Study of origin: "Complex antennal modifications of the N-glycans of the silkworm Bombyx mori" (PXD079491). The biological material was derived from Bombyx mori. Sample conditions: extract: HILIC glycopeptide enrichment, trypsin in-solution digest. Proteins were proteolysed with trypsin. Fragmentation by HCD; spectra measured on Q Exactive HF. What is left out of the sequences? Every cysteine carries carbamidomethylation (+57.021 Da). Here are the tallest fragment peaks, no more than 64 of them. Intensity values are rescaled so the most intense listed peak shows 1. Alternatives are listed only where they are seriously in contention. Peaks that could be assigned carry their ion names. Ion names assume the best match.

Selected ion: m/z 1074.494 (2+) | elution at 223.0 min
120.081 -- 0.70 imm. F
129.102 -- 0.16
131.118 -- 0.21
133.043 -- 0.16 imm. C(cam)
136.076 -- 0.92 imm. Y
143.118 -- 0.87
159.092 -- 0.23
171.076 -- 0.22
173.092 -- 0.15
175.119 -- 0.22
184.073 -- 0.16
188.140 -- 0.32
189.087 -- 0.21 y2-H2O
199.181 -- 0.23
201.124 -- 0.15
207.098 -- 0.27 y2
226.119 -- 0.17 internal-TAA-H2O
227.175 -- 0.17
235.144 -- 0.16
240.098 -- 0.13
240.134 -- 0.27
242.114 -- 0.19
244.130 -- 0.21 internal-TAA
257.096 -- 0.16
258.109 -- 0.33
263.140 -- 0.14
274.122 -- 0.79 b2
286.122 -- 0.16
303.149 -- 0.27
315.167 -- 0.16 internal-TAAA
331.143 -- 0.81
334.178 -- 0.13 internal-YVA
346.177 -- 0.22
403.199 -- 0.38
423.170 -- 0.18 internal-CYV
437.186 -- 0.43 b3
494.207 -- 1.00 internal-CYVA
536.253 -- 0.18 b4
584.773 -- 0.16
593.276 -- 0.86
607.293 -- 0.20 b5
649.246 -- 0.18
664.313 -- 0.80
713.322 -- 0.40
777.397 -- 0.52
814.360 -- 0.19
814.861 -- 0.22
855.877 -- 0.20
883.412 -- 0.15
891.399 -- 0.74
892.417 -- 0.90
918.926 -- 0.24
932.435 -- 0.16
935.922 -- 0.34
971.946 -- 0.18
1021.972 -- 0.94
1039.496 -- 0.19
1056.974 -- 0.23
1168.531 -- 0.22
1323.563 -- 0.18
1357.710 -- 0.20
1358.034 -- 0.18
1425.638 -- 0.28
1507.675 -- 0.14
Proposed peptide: LCYVALDFEQEMQTAAAST
Estimated probability: 85%
PTMs: only the fixed ones; Chemical formula: C92H142N22O33S2; Calculated monoisotopic mass: 2146.9551 Da; Termini: one end was not made by the enzyme; Order taken from the database: L1-C2, L6-A17, S18-T19